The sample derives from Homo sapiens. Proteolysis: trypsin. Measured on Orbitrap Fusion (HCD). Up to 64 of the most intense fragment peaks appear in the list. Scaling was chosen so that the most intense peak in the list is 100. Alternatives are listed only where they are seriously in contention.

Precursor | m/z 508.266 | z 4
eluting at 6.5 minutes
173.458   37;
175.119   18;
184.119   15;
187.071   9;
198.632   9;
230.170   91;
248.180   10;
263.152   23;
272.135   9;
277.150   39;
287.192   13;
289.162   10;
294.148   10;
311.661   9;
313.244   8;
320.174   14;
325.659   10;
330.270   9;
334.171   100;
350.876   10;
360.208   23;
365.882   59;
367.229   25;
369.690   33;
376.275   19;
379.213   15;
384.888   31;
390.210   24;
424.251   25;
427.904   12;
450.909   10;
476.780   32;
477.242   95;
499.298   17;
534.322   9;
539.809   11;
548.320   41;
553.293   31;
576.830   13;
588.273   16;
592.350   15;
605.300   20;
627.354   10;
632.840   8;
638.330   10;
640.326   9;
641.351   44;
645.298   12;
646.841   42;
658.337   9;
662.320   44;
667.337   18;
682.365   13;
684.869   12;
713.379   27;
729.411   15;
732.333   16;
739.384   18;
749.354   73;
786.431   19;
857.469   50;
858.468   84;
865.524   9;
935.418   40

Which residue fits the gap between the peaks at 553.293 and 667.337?
The spacing comes out at 114.044. That corresponds to asparagine (N), residue mass 114.043.

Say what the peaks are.
y1 175.119, y2 289.162, y3 390.210, y4 477.242, y5 605.300, y6 662.320, y7 749.354, y9 935.418, y10^2+ 646.841, y11^2+ 682.365, y12^2+ 739.384, b1 367.229, b1^2+ 184.119, b2 424.251, b3 553.293, b3^2+ 277.150, b4 667.337, b4^2+ 334.171, b5^2+ 369.690, b6^2+ 548.320, b6^3+ 365.882, b7^2+ 576.830, b7^3+ 384.888, b8^2+ 641.351, b8^3+ 427.904, b9^2+ 684.869, b10^2+ 713.379, y2-17 272.135, y5-17 588.273, y5-18^2+ 294.148, y6-17 645.298, y7-17 732.333, y10-17^2+ 638.330, b4-17^2+ 325.659, b6-17^2+ 539.809, b8-17^2+ 632.840, internal GE 187.071, cleaved tag 230.170

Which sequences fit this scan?
(+229.16)-HGENAK(+229.16)GESGQSTNR (confidence 99%)